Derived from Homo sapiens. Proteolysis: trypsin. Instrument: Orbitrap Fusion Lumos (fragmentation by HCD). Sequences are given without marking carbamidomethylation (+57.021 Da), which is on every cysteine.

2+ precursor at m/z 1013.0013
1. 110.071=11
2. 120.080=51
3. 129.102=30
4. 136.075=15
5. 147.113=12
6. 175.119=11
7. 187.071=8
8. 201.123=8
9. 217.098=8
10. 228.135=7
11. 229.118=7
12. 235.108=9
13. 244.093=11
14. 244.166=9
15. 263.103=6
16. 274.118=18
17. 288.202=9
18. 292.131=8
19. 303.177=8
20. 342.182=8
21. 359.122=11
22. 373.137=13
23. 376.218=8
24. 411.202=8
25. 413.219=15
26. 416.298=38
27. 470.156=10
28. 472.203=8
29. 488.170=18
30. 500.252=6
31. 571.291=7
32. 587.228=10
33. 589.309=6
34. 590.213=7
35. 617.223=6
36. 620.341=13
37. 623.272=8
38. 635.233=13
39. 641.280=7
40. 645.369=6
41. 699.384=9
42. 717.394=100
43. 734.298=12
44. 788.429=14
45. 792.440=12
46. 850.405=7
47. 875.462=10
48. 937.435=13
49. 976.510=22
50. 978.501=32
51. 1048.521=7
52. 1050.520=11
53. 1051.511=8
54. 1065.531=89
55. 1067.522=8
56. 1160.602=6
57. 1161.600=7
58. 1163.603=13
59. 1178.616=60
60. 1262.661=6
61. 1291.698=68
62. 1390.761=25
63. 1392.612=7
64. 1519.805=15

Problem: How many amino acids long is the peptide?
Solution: Peptide length = 18 residues.

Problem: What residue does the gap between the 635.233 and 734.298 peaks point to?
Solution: The separation is 99.065, consistent with valine (V) at residue mass 99.068.

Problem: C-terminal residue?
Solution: K, that is, lysine.

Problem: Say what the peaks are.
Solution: 147.113 (y_1 +K), 416.298 (y_3 +LR), 645.369 (y_5 +ND), 792.440 (y_6 +F), 978.501 (y_8 +GE), 1065.531 (y_9 +S), 1178.616 (y_10 +I), 1291.698 (y_11 +L), 1390.761 (y_12 +V), 1519.805 (y_13 +E), 263.103 (b_2 +FD), 635.233 (b_6), 734.298 (b_7 +V), 129.102 (y_1-H2O), 1160.602 (y_10-H2O), 1161.600 (y_10-NH3), 617.223 (b_6-H2O), 235.108 (a_2), 292.131 (a_3), 187.071 (int GE), 201.123 (int IS), 229.118 (int EV), 244.093 (int GGE), 359.122 (int DGGE), 373.137 (int GGEE), 120.080 (imm F)

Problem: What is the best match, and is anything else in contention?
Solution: FDGGEEVLISGEFNDLRK, confident

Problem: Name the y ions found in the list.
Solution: y1, y3, y5, y6, y8, y9, y10, y11, y12 and y13.

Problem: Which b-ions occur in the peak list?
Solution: b2, b6 and b7.

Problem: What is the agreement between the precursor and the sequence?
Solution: The m/z calculates to 1012.9998, so the error is +1.5 ppm.